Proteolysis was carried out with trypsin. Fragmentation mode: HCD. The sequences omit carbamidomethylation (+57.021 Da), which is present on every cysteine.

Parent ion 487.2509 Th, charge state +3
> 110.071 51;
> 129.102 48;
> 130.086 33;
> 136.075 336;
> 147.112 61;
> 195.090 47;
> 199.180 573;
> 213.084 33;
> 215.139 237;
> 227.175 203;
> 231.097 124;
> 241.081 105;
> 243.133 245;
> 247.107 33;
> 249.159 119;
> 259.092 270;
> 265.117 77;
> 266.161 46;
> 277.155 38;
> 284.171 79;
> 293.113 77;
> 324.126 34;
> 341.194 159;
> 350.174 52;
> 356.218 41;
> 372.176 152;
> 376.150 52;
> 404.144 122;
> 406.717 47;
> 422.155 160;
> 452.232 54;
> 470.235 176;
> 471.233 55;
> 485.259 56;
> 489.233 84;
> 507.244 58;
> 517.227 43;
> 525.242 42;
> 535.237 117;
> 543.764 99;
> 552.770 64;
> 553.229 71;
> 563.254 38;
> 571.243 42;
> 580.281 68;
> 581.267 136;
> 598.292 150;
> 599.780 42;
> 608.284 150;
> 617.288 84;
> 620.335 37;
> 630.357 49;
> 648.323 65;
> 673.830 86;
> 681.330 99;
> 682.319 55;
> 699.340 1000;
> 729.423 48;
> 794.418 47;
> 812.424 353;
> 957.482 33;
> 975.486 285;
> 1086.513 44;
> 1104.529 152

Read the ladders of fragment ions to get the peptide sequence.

Neutral precursor mass: 1458.731 Da, from m/z 487.2509 at charge 3+.

Start at 19.018 (water plus a proton) and follow the y series from the C-terminus:
y1 147.112: +128.094 = K
y2 284.171: +137.059 = H
y3 341.194: +57.023 = G
y4 470.235: +129.041 = E
y5 598.292: +128.057 = Q
y6 699.340: +101.048 = T
y7 812.424: +113.084 = L/I
y8 975.486: +163.062 = Y
y9 1104.529: +129.043 = E
What remains between the final y ion and the whole peptide (MH+)? 355.21 = a stretch of undetermined residues

b series, read from the N-terminus, starting from a proton (1.007):
b2 227.175: +226.168 = perhaps L/I + L/I
b3 356.218: +129.043 = perhaps E
b4 485.259: +129.041 = E
b5 648.323: +163.064 = Y

Putting the steps together: <gap 226.168><gap 129.043>EYLTQEGHK. This is not a full sequence. Each L may be isoleucine.

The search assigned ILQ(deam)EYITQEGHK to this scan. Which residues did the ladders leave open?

- IL: calculated 226.168, observed 226.168
- Q(deam): calculated 129.043, observed 129.043
The peptide's calculated mass is 1458.735 Da.

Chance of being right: 0.99
Fragment annotation: imm H at 110.071 | y1-H2O at 129.102 | y1-NH3 at 130.086 | imm Y at 136.075 | y1 at 147.112 | a2 at 199.180 | internal IT at 215.139 | b2 at 227.175 | internal Q(deam)E-CO at 231.097 | internal Q(deam)E-H2O at 241.081 | internal LQ(deam) at 243.133 | internal YI-CO at 249.159 | internal Q(deam)E at 259.092 | internal EY-CO at 265.117 | y2-H2O at 266.161 | internal YI at 277.155 | y2 at 284.171 | internal EY at 293.113 | y3 at 341.194 | y6 2+ at 350.174 | b3 at 356.218 | internal LQ(deam)E at 372.176 | internal Q(deam)EY-H2O at 404.144 | y7 2+ at 406.717 | internal Q(deam)EY at 422.155 | y4 at 470.235 | b4 at 485.259 | internal EYIT at 507.244 | internal LQ(deam)EY at 535.237 | y9-H2O 2+ at 543.764 | y9 2+ at 552.770 | y5-H2O at 580.281 | y5-NH3 at 581.267 | y5 at 598.292 | y10-H2O 2+ at 608.284 | y10 2+ at 617.288 | b5 at 648.323 | y11 2+ at 673.830 | y6-H2O at 681.330 | y6-NH3 at 682.319 | y6 at 699.340 | y7-H2O at 794.418 | y7 at 812.424 | y8-H2O at 957.482 | y8 at 975.486 | y9-H2O at 1086.513 | y9 at 1104.529